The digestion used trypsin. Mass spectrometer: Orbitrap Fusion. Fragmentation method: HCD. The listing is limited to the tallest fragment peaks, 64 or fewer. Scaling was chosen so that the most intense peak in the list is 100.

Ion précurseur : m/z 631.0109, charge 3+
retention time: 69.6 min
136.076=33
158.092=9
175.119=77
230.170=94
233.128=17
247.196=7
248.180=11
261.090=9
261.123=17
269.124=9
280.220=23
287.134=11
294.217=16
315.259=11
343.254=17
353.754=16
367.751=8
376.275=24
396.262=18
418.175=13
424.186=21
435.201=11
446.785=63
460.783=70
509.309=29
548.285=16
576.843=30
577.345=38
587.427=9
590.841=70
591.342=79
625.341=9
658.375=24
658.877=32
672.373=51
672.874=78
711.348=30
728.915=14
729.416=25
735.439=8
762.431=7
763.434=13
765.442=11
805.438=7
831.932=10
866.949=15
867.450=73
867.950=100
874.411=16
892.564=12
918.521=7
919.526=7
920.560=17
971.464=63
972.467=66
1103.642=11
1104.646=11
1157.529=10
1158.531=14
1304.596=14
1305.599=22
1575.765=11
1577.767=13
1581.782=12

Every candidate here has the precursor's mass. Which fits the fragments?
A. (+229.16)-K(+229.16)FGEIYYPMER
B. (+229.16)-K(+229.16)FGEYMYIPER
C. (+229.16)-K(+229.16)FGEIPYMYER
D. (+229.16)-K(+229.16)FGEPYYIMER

Candidate D, (+229.16)-K(+229.16)FGEPYYIMER. Matched b and y ions by option: 12 for A, 10 for B, 10 for C and 18 for D.

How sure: confident, 99%
Annotated peaks:
136.076,imm Y
158.092,y1-NH3
175.119,y1
230.170,whole tag
287.134,y2-NH3
294.217,b1^2+
367.751,b2^2+
396.262,b3^2+
418.175,y3-NH3
424.186,internal PYY
435.201,y3
460.783,b4^2+
509.309,b5^2+
548.285,y4
587.427,b1
590.841,b6^2+
591.342,b6^2+ isotope
625.341,p-NH3^3+
672.373,b7^2+
672.874,b7^2+ isotope
711.348,y5
728.915,b8^2+
729.416,b8^2+ isotope
874.411,y6
892.564,a4
920.560,b4
971.464,y7
972.467,y7 isotope
1157.529,y9
1158.531,y9 isotope
1304.596,y10
1305.599,y10 isotope